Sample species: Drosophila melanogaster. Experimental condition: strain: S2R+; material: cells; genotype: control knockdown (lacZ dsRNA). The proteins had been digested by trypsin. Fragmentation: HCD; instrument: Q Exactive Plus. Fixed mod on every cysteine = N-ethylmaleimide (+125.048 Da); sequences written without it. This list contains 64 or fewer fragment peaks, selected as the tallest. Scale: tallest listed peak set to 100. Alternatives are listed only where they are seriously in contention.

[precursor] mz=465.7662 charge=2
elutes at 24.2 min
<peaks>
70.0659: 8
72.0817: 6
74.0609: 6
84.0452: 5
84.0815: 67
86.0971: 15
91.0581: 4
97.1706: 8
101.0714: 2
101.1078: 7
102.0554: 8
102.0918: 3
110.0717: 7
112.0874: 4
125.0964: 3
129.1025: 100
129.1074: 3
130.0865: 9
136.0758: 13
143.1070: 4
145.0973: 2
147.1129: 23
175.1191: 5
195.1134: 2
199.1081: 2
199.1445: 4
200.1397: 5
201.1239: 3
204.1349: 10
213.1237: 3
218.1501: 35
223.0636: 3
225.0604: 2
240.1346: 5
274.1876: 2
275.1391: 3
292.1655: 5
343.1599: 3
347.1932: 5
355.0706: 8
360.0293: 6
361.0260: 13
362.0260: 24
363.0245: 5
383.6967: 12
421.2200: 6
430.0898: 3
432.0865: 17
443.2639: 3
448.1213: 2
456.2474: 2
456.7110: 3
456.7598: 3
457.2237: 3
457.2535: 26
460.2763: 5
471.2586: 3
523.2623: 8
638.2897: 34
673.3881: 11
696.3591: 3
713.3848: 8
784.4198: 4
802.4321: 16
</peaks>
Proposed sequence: KENVLEAK (99%)
Elemental formula: C40H71N11O14 | Precursor mass error: -0.4 ppm | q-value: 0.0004 | Protein match: Drosophila dodeca-satellite protein 1 (Dp1, Q9U982) | Protein positions: 648-655 | Organism: Drosophila melanogaster | Neutral mass: 929.518 Da | Order not shown by the fragments: N3-V4
What each peak is:
y1	147.1129
y2	218.1501
y3	347.1932
y4	460.2763
y6	673.3881
y7	802.4321
b4	471.2586
b6	713.3848
b7	784.4198
y1-18	129.1025
y1-17	130.0865
y2-18	200.1397
y2-17	201.1239
b2-18	240.1346
b6-17	696.3591
a1	101.1078
a4	443.2639
parent-18^2+	456.7598
parent-17^2+	457.2535
int(ENV)	343.1599
int(ENVL)	456.2474
immonium V	72.0817
immonium E-18	84.0452
immonium K-17	84.0815
immonium L/I	86.0971
immonium E	102.0554